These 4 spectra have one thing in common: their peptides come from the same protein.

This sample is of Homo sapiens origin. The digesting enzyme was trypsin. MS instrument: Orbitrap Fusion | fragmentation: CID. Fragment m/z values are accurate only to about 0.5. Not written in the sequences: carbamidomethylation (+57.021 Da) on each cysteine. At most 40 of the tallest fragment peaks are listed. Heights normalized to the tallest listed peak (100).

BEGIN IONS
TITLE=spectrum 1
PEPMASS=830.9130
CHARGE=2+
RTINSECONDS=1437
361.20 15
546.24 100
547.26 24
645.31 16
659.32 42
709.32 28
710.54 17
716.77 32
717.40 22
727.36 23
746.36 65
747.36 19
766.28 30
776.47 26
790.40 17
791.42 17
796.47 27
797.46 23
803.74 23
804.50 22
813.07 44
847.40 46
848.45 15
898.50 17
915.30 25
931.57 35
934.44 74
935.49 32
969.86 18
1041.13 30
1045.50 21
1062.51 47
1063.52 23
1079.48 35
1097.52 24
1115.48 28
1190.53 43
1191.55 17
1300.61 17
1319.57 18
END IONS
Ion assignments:
361.20,y3
546.24,y5
659.32,y6
746.36,y7
847.40,y8
934.44,y9
1062.51,y10
1190.53,y11
1319.57,y12
716.77,y13²⁺
766.28,y14²⁺
727.36,b6
915.30,b8
1115.48,b10
1300.61,b12
1045.50,y10-NH3
709.32,b6-H2O
1097.52,b10-H2O
547.26,y5 iso1
747.36,y7 iso1
848.45,y8 iso1
935.49,y9 iso1
1063.52,y10 iso1
1191.55,y11 iso1
Interpretation: EVLEQQSTSLGQDAR [0.99]

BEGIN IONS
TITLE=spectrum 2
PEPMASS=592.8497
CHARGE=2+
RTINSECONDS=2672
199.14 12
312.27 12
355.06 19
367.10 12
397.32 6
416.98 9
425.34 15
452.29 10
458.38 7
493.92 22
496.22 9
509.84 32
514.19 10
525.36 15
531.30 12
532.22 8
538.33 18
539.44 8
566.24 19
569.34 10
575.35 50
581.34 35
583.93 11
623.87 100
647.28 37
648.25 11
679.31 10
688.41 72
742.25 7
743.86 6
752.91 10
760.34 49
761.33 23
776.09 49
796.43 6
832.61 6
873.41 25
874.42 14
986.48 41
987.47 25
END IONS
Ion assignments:
532.22,y4
647.28,y5
760.34,y6
873.41,y7
986.48,y8
493.92,y8²⁺
199.14,b2
312.27,b3
425.34,b4
538.33,b5
514.19,y4-H2O
742.25,y6-H2O
397.32,a4
583.93,p-H2O²⁺
539.44,b5 iso1
648.25,y5 iso1
761.33,y6 iso1
874.42,y7 iso1
987.47,y8 iso1
Interpretation: VVLLLDDLER [0.99]

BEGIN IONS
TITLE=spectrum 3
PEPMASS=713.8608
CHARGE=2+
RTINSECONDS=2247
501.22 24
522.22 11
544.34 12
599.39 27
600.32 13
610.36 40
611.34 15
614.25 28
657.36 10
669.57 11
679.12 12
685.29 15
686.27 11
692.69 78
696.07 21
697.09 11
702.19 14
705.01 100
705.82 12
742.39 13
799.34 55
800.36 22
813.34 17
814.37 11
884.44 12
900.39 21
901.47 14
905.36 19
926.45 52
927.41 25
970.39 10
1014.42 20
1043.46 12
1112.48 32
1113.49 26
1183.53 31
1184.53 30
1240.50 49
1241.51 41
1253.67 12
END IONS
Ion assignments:
501.22,y6
614.25,y7
742.39,y8
905.36,y9
522.22,b4
685.29,b5
813.34,b6
926.45,b7
1112.48,b9
1183.53,b10
1240.50,b11
657.36,a5
705.01,p-H2O²⁺
814.37,b6 iso1
927.41,b7 iso1
1113.49,b9 iso1
1241.51,b11 iso1
Interpretation: VHWVYQLGEAGPA [0.99]

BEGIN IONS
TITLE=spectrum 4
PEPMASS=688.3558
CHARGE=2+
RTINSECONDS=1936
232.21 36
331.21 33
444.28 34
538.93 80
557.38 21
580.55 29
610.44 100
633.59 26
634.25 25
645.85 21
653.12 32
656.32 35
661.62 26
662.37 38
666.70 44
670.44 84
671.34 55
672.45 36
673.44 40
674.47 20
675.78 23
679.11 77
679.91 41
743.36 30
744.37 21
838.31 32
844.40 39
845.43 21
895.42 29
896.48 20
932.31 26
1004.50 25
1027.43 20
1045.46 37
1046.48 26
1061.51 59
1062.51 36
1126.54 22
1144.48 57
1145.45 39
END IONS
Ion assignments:
232.21,y2
331.21,y3
444.28,y4
557.38,y5
743.36,y7
844.40,y8
1004.50,y9
1061.51,y10
610.44,y12²⁺
932.31,b10
1045.46,b11
1144.48,b12
1027.43,b11-H2O
1126.54,b12-H2O
679.11,p-H2O²⁺
845.43,y8 iso1
1046.48,b11 iso1
1062.51,y10 iso1
1145.45,b12 iso1
Interpretation: GVSAGCTADLLVGR [0.99]

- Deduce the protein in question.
  Laminin subunit alpha-5 (LAMA5, O15230).